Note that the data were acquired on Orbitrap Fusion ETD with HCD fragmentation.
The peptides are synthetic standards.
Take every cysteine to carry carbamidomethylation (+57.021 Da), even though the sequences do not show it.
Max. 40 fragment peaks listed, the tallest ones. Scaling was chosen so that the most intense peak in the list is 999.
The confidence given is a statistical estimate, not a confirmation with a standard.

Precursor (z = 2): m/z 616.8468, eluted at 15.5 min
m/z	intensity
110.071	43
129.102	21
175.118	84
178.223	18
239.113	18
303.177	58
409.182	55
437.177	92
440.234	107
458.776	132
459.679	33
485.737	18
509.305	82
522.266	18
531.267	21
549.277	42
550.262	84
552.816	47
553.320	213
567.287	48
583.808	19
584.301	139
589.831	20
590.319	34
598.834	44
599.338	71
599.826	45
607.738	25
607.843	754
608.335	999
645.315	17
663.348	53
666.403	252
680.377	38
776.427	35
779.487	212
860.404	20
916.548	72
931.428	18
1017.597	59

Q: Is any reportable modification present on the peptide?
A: None to report.

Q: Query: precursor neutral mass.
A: 1231.679 Da; that is (m/z − 1.00728) times 2.

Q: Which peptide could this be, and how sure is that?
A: QSTHLILHQR - 0.99

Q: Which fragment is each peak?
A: immonium H 110.071, y1 175.118, internal-TH 239.113, y2 303.177, b4-NH3 437.177, y3 440.234, y7 2+ 458.776, y8 2+ 509.305, b5-H2O 549.277, b5-NH3 550.262, y9 2+ 552.816, y4 553.320, b5 567.287, prec-H2O 2+ 607.843, prec-NH3 2+ 608.335, b6-NH3 663.348, y5 666.403, b6 680.377, b7-NH3 776.427, y6 779.487, y7 916.548, y8 1017.597